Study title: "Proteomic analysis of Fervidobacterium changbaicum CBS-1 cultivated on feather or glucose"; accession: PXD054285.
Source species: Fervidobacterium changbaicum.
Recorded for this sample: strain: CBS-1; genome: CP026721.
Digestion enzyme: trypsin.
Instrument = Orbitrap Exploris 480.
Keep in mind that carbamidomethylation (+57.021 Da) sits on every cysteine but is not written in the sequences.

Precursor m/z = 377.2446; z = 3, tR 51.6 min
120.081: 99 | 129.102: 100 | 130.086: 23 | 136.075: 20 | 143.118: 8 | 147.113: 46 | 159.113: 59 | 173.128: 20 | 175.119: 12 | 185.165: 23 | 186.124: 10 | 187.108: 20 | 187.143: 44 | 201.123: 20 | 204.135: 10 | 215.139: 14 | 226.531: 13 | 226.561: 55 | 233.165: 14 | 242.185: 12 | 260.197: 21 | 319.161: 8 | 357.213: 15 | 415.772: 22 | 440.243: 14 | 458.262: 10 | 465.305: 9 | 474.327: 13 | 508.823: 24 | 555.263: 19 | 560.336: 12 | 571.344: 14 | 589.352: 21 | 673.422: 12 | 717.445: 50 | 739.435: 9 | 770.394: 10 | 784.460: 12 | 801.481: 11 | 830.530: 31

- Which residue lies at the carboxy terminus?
  Lysine [K].

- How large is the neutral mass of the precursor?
  Neutral mass: 1128.712 Da; formula: (m/z − 1.00728) × 3.

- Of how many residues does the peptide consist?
  Number of residues: 10.

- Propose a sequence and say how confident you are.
  LSVIKDTILK
Assignment confidence: near certain
Lower-ranked matches: none found

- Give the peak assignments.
  129.102 y1-H2O+, 130.086 y1-NH3+, 147.113 y1+, 173.128 a2+, 187.143 y3++, 201.123 b2+, 242.185 y2-H2O+, 260.197 y2+, 357.213 IKD internal, 415.772 y7++, 458.262 IKDT internal, 465.305 y8++, 474.327 y4+, 508.823 y9++, 571.344 y5-H2O+, 589.352 y5+, 717.445 y6+, 739.435 b7-H2O+, 830.530 y7+

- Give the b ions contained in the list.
  b2.